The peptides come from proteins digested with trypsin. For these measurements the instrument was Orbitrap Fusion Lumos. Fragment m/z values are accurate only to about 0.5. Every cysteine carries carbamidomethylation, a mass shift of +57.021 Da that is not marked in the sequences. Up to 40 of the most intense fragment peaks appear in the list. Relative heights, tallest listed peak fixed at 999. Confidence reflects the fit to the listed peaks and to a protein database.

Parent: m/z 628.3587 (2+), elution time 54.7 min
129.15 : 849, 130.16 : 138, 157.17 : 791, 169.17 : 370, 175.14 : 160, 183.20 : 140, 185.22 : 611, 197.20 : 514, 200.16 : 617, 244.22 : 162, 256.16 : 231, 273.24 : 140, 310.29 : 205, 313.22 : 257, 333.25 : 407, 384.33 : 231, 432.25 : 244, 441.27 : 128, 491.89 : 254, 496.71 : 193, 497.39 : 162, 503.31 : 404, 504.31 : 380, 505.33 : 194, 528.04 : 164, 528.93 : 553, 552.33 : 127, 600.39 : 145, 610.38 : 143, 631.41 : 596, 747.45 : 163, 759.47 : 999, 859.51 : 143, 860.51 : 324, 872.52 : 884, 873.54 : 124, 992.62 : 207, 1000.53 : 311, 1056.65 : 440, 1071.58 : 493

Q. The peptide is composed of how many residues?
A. 12 amino acid residues.

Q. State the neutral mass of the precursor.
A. In daltons, 1254.703, from (m/z − 1.00728) × 2.

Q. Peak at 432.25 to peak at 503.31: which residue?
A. Subtraction gives 71.06, which matches the residue mass of alanine (A) (71.04).

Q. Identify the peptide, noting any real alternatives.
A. AIAQLQQAVSAR
Reliability: very high, 99%

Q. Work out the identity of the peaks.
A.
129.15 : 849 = unassigned, 130.16 : 138 = unassigned, 157.17 : 791 = a2, 169.17 : 370 = unassigned, 175.14 : 160 = y1, 183.20 : 140 = unassigned, 185.22 : 611 = b2, 197.20 : 514 = unassigned, 200.16 : 617 = unassigned, 244.22 : 162 = unassigned, 256.16 : 231 = b3, 273.24 : 140 = unassigned, 310.29 : 205 = unassigned, 313.22 : 257 = unassigned, 333.25 : 407 = y3, 384.33 : 231 = b4, 432.25 : 244 = y4, 441.27 : 128 = unassigned, 491.89 : 254 = y9-H2O^2, 496.71 : 193 = unassigned, 497.39 : 162 = b5, 503.31 : 404 = y5, 504.31 : 380 = unassigned, 505.33 : 194 = unassigned, 528.04 : 164 = unassigned, 528.93 : 553 = unassigned, 552.33 : 127 = unassigned, 600.39 : 145 = unassigned, 610.38 : 143 = unassigned, 631.41 : 596 = y6, 747.45 : 163 = unassigned, 759.47 : 999 = y7, 859.51 : 143 = unassigned, 860.51 : 324 = unassigned, 872.52 : 884 = y8, 873.54 : 124 = y8 iso1, 992.62 : 207 = b10-H2O, 1000.53 : 311 = y9, 1056.65 : 440 = unassigned, 1071.58 : 493 = y10

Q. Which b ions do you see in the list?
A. b2, b3, b4 and b5.

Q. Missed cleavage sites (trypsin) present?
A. Count: 0.